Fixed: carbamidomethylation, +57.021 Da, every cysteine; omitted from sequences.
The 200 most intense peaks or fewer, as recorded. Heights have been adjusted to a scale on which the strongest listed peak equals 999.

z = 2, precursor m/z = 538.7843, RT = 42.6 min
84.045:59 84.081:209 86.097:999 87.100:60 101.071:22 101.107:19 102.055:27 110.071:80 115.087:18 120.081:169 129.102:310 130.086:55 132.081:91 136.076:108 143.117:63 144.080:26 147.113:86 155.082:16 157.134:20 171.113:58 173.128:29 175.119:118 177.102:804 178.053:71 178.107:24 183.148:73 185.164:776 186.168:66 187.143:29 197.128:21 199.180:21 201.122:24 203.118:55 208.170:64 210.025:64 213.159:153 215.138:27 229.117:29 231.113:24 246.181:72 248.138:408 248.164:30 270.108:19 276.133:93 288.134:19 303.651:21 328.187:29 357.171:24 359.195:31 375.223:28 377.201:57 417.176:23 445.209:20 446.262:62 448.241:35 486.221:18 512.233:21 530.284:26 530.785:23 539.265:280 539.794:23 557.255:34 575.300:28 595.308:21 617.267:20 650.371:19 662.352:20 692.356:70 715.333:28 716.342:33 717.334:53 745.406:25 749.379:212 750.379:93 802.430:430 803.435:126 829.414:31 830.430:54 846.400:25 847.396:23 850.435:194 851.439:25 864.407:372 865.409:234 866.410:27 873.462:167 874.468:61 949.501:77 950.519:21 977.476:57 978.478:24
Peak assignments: 147.113 -> y1; 248.164 -> y2; 377.201 -> y3; 448.241 -> y4; 595.308 -> y5; 692.356 -> y6; 749.379 -> y7; 864.407 -> y8; 977.476 -> y9; 213.159 -> b2; 328.187 -> b3; 829.414 -> b8; 129.102 -> y1-H2O; 130.086 -> y1-NH3; 359.195 -> y3-H2O; 846.400 -> y8-H2O; 185.164 -> a2; 155.082 -> GP internal; 201.122 -> ID-CO internal; 229.117 -> ID internal; 270.108 -> DGP internal; 417.176 -> DGPF internal; 445.209 -> PFAE internal; 84.045 -> immonium E-H2O; 84.081 -> immonium K-NH3; 86.097 -> immonium L/I; 101.107 -> immonium K; 102.055 -> immonium E; 120.081 -> immonium F; 87.100 -> immonium L/I M+1; 186.168 -> a2 M+1; 750.379 -> y7 M+1; 847.396 -> y8-H2O M+1; 865.409 -> y8 M+1; 866.410 -> y8 M+2; 978.478 -> y9 M+1
Proposed peptide: VIDGPFAETK
Chance of being right: 0.99
Competing matches: none
Elemental formula: C49H77N11O16
Monoisotopic mass: 1075.5550 Da
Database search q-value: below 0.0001
Organism: Amycolatopsis mediterranei
Precursor neutral mass: 1075.554 Da

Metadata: Sample: Amycolatopsis mediterranei S699. Sample details: material: cells. Protease: trypsin. Instrument = Q Exactive.